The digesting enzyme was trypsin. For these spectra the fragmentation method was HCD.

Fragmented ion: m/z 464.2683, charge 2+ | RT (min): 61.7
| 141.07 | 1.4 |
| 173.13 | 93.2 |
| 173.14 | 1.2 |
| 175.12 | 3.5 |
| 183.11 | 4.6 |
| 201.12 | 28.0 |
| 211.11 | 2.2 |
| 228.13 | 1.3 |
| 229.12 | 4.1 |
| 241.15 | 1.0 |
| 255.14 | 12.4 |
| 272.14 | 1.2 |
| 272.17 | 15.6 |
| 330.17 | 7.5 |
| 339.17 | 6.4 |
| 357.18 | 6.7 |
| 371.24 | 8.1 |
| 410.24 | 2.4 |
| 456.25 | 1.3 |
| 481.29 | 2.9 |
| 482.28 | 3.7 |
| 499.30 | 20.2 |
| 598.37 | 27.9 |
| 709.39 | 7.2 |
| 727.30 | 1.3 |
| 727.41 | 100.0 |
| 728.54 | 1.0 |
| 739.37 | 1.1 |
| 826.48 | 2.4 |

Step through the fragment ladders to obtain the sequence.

Neutral precursor mass: 926.522 Da, from m/z 464.2683 at charge 2+.

The y ladder begins at 19.018 (water plus a proton) and is read from the C-terminus:
y1 175.12: +156.10 = R
y2 272.17: +97.05 = P
y3 371.24: +99.07 = V
y4 499.30: +128.06 = Q
y5 598.37: +99.07 = V
y6 727.41: +129.04 = E
y7 826.48: +99.07 = V
How far from the last y ion to MH+? 101.05 = T

b series from the N-terminal end, starting value H+ (1.007):
b2 201.12: +200.11 = possibly L/I + S, or T + V
b3 330.17: +129.05 = E

Result: TVEVQVPR, 926.519 Da (calculated).

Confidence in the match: 0.99
Labelled peaks: 175.12 y1 +R, 272.17 y2 +P, 371.24 y3 +V, 499.30 y4 +Q, 598.37 y5 +V, 727.41 y6 +E, 826.48 y7 +V, 201.12 b2 +TV, 330.17 b3 +E, 255.14 y2-NH3, 481.29 y4-H2O, 482.28 y4-NH3, 709.39 y6-H2O, 183.11 b2-H2O, 173.13 a2, 211.11 int VE-H2O, 228.13 int VQ, 229.12 int VE, 339.17 int EVQ-H2O, 357.18 int EVQ, 456.25 int VEVQ